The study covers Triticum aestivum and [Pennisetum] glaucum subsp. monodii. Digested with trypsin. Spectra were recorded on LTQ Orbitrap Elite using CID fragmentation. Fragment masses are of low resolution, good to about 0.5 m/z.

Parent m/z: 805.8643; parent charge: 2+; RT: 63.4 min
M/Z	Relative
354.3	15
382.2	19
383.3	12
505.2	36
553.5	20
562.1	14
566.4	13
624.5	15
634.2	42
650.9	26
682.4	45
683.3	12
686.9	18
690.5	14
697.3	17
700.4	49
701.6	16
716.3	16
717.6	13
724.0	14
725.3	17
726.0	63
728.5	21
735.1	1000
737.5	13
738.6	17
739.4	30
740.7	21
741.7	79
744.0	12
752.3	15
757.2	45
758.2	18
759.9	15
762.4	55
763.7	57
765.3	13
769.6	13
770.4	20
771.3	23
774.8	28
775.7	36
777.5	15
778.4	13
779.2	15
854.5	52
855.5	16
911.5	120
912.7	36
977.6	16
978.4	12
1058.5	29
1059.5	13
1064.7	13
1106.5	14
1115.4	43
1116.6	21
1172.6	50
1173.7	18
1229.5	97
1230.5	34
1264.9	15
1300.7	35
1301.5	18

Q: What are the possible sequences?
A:
1. AAPAAGGGFGGYESAGDR, probability 99%

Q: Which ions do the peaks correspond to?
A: [(505.2, "y5"), (634.2, "y6"), (650.9, "y14^2+"), (682.4, "b9-H2O"), (683.3, "b9-H2O 13C"), (700.4, "b9"), (701.6, "b9 13C"), (735.1, "y16^2+"), (739.4, "b10-H2O"), (757.2, "b10"), (758.2, "b10 13C"), (854.5, "y8"), (855.5, "y8 13C"), (911.5, "y9"), (912.7, "y9 13C"), (1058.5, "y10"), (1059.5, "y10 13C"), (1115.4, "y11"), (1116.6, "y11 13C"), (1172.6, "y12"), (1173.7, "y12 13C"), (1229.5, "y13"), (1230.5, "y13 13C"), (1300.7, "y14"), (1301.5, "y14 13C")]

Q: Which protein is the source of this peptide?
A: RHOMBOID-like protein (LOC123122250, A0A3B6MWP1, Triticum aestivum), residues 11 to 28.

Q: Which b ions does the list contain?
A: b9 and b10.

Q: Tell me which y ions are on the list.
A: y5, y6, y8, y9, y10, y11, y12, y13, y14 and y16.